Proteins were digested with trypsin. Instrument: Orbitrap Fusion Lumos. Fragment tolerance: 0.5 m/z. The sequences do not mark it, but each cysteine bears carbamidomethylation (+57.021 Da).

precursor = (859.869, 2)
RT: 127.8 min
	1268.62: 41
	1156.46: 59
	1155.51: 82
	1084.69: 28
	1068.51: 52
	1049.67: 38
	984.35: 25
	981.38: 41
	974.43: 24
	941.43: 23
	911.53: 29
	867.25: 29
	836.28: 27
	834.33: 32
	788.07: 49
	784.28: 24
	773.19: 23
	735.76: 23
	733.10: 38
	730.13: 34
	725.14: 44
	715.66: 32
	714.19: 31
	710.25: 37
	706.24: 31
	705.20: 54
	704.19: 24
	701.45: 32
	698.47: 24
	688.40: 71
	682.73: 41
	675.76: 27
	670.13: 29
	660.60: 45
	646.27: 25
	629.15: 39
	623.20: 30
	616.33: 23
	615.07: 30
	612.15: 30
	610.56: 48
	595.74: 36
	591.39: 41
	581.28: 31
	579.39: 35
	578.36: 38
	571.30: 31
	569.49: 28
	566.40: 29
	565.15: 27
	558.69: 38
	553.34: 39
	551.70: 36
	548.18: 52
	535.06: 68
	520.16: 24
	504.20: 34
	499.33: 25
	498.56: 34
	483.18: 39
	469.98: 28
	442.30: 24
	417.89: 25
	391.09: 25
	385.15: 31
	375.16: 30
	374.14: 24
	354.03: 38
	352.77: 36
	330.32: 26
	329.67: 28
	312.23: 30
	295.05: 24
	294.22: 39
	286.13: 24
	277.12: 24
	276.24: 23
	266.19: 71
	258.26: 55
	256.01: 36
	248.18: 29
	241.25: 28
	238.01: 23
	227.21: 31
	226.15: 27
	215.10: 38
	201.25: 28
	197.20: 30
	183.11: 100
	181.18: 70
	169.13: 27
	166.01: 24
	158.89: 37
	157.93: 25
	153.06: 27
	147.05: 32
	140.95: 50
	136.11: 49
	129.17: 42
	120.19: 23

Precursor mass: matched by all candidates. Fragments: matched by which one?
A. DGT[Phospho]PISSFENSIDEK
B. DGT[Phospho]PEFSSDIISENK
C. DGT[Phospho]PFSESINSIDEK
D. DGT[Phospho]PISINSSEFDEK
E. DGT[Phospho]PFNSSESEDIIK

DGT[Phospho]PISSFENSIDEK, option A.

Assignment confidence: 99%
Annotated peaks:
120.19	F immonium
147.05	y1
256.01	b3-H3PO4
276.24	y2
354.03	b3
374.14	y3-NH3
391.09	y3
417.89	y7++
504.20	y4
553.34	b6-H3PO4
578.36	y10++
591.39	y5
623.20	a6
834.33	y7
867.25	b8-H2O
981.38	y8
1068.51	y9
1155.51	y10
1156.46	y10 M+1
1268.62	y11